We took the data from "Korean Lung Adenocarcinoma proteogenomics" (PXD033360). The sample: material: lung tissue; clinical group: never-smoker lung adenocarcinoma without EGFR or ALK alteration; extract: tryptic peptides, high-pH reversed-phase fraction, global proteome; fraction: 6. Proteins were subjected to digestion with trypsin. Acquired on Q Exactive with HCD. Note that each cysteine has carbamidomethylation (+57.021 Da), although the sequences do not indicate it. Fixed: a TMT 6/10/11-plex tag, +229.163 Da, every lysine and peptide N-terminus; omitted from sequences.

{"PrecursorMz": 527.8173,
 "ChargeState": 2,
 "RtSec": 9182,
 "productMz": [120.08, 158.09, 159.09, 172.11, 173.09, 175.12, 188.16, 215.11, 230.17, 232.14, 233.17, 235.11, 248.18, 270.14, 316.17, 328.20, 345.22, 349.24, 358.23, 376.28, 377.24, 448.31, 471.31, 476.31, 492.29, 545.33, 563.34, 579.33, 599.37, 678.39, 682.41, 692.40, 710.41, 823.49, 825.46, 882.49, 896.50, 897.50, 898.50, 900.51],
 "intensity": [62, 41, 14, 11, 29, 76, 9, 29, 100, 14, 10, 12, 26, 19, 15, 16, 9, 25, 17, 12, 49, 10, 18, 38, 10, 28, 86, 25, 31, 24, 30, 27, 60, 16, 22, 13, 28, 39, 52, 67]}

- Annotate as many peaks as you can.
  y_1 +R	175.12
y_2 +G	232.14
y_3 +L	345.22
y_4 +F	492.29
y_5 +S	579.33
y_6 +V	678.39
b_1 +F	377.24
b_2 +V	476.31
b_3 +S	563.34
b_4 +F	710.41
b_5 +L	823.49
y_1-NH3	158.09
y_2-NH3	215.11
y_3-NH3	328.20
b_3-H2O	545.33
b_4-H2O	692.40
a_1	349.24
a_2	448.31
a_4	682.41
int(SF)	235.11
immonium F	120.08
whole tag	230.17

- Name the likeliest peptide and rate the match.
  FVSFLGR
Certainty: confident, 99%
Other possibilities: -

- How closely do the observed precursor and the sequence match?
  From the calculated m/z, 527.8160, an error of +2.5 ppm follows.